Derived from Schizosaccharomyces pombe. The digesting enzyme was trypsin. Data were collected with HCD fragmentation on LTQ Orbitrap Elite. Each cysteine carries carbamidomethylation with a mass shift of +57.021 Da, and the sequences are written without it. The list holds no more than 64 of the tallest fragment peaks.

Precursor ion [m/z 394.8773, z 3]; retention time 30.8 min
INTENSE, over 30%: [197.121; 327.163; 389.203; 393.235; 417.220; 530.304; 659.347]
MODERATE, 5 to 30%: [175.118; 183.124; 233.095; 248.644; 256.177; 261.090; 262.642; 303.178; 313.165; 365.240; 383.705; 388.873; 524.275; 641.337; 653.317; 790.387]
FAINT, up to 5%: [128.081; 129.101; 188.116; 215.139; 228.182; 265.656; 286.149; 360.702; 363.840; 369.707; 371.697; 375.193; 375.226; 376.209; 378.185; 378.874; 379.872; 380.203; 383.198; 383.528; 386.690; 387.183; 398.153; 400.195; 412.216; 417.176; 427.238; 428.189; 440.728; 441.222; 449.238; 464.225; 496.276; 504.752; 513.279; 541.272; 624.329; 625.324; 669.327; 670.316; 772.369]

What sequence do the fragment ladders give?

The neutral mass is 1181.610 Da for the 3+ precursor at m/z 394.8773.

y-ion ladder, read starting at the C-terminus, from H2O plus a proton (19.018):
y1 175.118: +156.100 = R
y2 303.178: +128.060 = Q
y3 417.220: +114.042 = N
y4 530.304: +113.084 = L/I
y5 659.347: +129.043 = E
y6 790.387: +131.040 = M
From the last y ion to the intact peptide (MH+): 392.23 = residues not identified by this step

Beginning at a proton (1.007), read the b ions from the N-terminus:
b2 256.177: +255.170 = tentatively R + V, order unknown
b3 393.235: +137.058 = H
b4 524.275: +131.040 = M
b5 653.317: +129.042 = E

Partial sequence: {255.170}HMELNQR. L = Leu or Ile.

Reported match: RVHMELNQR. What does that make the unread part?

255.170: RV, 255.170 by calculation
The whole peptide comes to 1181.609 Da, against 1181.610 measured.

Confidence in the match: 99%
Ions assigned: y1 at 175.118; y2 at 303.178; y3 at 417.220; y4 at 530.304; y4++ at 265.656; y5 at 659.347; y6 at 790.387; y7++ at 464.225; b2 at 256.177; b3 at 393.235; b3++ at 197.121; b4 at 524.275; b4++ at 262.642; b5 at 653.317; b5++ at 327.163; b6++ at 383.705; b7++ at 440.728; b8++ at 504.752; y2-NH3 at 286.149; y3-NH3 at 400.195; y4-NH3 at 513.279; y5-H2O at 641.337; y6-H2O at 772.369; y6-H2O++ at 386.690; y6-NH3++ at 387.183; b3-H2O at 375.226; b3-NH3 at 376.209; b3-H2O++ at 188.116; b6-NH3++ at 375.193; a2 at 228.182; a3 at 365.240; a5 at 625.324; prec-H2O+++ at 388.873; prec-NH3+++ at 389.203; int(ME-CO) at 233.095; int(ME) at 261.090